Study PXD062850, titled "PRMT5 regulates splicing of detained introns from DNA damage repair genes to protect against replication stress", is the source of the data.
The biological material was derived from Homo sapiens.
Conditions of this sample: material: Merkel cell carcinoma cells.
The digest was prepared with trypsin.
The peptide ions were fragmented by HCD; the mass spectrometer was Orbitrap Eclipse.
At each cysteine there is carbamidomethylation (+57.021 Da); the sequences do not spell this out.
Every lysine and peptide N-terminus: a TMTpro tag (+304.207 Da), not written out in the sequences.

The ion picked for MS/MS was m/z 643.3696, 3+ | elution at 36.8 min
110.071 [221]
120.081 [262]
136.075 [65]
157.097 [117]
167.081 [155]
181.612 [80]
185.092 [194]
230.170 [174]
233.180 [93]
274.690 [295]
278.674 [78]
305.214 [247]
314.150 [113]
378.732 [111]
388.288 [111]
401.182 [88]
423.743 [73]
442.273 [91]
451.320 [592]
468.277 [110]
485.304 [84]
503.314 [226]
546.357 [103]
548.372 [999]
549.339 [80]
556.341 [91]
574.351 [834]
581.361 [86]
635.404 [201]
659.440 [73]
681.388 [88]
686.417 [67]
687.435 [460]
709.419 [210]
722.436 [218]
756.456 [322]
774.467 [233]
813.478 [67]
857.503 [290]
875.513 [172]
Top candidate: PTALSTPSFSSPK
Conf.: 0.99
Modified residues: only the fixed ones | Formula: C75[13C]14H144N16[15N]4O26 | Precursor mass error: -2.2 ppm | Matched intensity: 75% | Backbone bonds with an ion: 9 of 12 | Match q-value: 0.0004 | From protein: MORC family CW-type zinc finger protein 3 (MORC3, Q14149) | Neutral mass: 1927.087 Da | Residues the ladder does not order: P1-T2, P7-F9
Peak annotations: 120.081 is immonium F | 157.097 is internal-PS-CO | 167.081 is internal-PS-H2O | 185.092 is internal-PS | 274.690 is y2^2 | 305.214 is tag ion | 451.320 is y1 | 485.304 is b2-H2O | 503.314 is b2 | 546.357 is a3 | 548.372 is y2 | 556.341 is b3-H2O | 574.351 is b3 | 635.404 is y3 | 659.440 is a4 | 687.435 is b4 | 722.436 is y4 | 756.456 is b5-H2O | 774.467 is b5 | 857.503 is b6-H2O | 875.513 is b6